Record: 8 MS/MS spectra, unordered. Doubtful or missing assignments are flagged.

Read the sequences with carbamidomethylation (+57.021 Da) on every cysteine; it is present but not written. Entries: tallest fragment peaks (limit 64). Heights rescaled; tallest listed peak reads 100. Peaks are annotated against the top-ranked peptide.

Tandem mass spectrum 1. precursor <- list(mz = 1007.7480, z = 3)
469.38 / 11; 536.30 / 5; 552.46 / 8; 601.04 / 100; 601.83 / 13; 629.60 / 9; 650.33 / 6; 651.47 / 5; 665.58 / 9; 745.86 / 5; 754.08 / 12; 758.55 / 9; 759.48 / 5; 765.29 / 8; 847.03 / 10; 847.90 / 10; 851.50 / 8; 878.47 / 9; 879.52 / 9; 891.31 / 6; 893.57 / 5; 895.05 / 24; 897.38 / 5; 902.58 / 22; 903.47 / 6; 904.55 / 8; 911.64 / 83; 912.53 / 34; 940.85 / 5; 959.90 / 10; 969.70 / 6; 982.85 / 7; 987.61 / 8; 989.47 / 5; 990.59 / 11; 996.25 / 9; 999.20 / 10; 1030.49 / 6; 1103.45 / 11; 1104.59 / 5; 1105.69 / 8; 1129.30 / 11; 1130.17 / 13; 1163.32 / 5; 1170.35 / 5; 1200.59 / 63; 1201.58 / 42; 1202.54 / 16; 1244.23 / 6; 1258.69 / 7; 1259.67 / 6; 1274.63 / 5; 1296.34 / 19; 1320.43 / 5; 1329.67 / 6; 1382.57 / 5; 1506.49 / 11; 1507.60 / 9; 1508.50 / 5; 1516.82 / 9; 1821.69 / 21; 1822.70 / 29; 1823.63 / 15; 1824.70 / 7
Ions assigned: -
Candidate: none found

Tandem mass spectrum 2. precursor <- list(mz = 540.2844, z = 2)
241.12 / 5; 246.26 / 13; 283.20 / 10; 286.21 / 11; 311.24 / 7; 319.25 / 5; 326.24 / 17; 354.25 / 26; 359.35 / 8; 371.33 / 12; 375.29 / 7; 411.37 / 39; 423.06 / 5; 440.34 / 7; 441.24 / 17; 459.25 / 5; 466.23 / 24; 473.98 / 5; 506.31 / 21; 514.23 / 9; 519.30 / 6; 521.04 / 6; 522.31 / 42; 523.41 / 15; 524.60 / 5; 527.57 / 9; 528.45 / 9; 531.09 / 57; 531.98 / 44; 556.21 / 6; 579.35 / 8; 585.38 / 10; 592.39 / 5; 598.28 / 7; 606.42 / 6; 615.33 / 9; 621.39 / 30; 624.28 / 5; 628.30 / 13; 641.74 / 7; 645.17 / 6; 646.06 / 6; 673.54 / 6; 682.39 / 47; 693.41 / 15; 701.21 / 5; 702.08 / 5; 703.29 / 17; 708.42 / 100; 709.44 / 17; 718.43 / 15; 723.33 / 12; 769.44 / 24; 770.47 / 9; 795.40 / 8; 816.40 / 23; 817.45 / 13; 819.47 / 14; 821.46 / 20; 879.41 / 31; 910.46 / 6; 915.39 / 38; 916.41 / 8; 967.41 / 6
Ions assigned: 708.42 -> y6 | 531.09 -> parent-H2O++ | 411.37 -> y7++ | 915.39 -> b8-H2O | 621.39 -> y5 | 354.25 -> b3-H2O | 816.40 -> b7-H2O | 506.31 -> y4 | 821.46 -> y7 | 703.29 -> b6-H2O | 709.44 -> y6 isotope | 441.24 -> b4-H2O | 246.26 -> y2 | 817.45 -> b7-H2O isotope | 916.41 -> b8-H2O isotope | 359.35 -> y3 | 311.24 -> y5++ | 556.21 -> b5-H2O | 459.25 -> b4 | 241.12 -> b2-H2O
Candidate: EEISDFIVK
Estimated confidence: 98%
Chemical formula: C49H78N10O17; Bonds covered: 6 of 8

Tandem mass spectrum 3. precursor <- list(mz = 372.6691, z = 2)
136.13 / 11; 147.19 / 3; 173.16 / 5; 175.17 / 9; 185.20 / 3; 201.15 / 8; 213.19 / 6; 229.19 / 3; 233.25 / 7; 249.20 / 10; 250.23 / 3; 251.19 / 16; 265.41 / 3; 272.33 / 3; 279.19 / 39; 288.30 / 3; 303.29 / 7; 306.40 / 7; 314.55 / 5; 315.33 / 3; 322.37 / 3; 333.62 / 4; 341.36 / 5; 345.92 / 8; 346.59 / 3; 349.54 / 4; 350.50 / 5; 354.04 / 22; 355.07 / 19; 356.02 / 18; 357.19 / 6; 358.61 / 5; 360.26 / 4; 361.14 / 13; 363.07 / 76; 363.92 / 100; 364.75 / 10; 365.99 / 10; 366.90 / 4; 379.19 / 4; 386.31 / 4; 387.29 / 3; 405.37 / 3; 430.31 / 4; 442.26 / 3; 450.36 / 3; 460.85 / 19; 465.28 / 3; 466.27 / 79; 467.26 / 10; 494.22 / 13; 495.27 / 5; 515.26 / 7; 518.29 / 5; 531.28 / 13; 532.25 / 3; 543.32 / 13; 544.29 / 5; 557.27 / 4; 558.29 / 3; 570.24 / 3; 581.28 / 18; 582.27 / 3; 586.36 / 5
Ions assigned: -
Candidate: none found

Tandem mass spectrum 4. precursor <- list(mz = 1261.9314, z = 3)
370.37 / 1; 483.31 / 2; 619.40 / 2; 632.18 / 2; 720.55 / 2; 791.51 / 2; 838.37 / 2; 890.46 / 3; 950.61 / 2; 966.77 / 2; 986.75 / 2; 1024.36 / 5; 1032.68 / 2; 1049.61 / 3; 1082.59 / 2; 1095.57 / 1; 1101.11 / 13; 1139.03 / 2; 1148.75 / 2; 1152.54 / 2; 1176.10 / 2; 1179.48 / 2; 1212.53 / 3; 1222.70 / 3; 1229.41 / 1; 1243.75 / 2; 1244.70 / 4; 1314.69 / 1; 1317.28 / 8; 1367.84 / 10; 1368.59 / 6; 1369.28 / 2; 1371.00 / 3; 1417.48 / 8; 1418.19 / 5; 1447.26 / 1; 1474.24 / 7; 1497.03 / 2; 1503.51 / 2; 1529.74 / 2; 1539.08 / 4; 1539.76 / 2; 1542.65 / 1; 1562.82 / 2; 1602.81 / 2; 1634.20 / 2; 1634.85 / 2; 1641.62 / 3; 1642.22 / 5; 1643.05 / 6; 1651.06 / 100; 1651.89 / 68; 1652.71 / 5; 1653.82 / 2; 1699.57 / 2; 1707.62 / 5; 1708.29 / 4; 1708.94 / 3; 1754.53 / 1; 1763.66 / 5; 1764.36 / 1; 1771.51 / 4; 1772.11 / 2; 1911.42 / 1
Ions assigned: -
Candidate: unidentified

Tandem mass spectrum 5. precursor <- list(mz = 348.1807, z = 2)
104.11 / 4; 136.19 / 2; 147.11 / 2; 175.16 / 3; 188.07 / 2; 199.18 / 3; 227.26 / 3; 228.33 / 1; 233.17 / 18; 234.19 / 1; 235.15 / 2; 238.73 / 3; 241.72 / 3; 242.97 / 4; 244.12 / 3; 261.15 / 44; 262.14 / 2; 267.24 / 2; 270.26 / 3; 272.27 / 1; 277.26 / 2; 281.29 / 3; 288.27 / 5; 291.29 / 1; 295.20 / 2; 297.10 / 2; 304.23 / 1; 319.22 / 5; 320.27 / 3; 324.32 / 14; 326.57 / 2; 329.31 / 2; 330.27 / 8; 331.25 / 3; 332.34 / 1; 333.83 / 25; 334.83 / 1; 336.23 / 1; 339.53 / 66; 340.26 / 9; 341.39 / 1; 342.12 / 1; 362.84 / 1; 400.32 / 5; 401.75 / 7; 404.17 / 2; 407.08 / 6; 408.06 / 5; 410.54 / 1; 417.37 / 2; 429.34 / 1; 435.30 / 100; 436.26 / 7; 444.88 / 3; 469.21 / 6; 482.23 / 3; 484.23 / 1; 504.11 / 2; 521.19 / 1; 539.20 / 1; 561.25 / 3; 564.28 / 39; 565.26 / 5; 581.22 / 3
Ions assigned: -
Candidate: no reliable match

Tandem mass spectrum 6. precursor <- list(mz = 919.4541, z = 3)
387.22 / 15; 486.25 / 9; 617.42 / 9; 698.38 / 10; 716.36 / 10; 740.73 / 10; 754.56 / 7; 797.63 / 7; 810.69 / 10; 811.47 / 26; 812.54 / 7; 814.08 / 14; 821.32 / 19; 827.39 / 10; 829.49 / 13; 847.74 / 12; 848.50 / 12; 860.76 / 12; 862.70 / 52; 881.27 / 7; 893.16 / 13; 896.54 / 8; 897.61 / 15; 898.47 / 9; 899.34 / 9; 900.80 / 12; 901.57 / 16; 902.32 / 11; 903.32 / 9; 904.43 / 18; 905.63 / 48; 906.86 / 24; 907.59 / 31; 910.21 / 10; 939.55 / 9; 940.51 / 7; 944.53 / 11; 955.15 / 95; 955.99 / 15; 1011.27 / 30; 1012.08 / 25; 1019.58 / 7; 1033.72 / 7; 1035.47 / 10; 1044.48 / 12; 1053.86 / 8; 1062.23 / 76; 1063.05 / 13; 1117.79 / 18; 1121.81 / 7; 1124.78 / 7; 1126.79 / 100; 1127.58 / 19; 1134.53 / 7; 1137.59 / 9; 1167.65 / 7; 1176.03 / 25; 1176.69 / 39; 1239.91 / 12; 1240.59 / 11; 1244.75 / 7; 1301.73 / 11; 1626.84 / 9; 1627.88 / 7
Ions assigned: -
Candidate: unidentified

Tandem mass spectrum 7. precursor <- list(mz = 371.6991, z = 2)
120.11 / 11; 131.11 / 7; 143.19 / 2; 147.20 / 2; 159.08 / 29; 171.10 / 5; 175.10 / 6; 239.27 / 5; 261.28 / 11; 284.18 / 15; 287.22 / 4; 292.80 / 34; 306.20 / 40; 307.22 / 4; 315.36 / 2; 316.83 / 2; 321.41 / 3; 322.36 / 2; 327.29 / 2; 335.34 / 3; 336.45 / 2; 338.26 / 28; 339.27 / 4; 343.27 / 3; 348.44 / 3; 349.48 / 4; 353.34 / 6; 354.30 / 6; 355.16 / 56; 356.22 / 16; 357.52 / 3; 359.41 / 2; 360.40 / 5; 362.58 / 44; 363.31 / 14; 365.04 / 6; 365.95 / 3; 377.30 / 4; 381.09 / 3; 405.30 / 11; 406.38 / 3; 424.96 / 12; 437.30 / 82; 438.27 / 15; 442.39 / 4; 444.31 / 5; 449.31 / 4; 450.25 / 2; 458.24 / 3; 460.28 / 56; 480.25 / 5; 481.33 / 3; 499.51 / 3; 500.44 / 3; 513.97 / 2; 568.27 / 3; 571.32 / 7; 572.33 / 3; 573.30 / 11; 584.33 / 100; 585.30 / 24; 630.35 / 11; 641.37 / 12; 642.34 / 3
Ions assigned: -
Candidate: no confident match

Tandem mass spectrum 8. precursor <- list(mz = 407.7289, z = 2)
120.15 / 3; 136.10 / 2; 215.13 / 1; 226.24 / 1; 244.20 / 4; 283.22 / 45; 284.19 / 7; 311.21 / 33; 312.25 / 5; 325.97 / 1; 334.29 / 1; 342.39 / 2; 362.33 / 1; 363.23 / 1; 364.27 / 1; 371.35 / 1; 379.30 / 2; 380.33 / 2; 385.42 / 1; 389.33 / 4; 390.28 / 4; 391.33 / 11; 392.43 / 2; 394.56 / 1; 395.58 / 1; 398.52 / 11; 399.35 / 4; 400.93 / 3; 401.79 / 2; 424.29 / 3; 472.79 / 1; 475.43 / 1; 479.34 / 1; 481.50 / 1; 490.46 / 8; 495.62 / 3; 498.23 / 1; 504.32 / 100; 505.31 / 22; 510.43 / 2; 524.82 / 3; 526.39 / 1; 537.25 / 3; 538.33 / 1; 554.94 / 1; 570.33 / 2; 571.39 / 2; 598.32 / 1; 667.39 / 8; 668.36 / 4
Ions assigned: -
Candidate: unassigned

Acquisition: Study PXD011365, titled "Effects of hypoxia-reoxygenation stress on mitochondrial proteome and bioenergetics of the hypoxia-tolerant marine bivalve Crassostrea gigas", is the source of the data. The sample originates from Magallana gigas. Enzyme used for proteolysis: trypsin. Expect fragment mass errors of up to 0.5 m/z.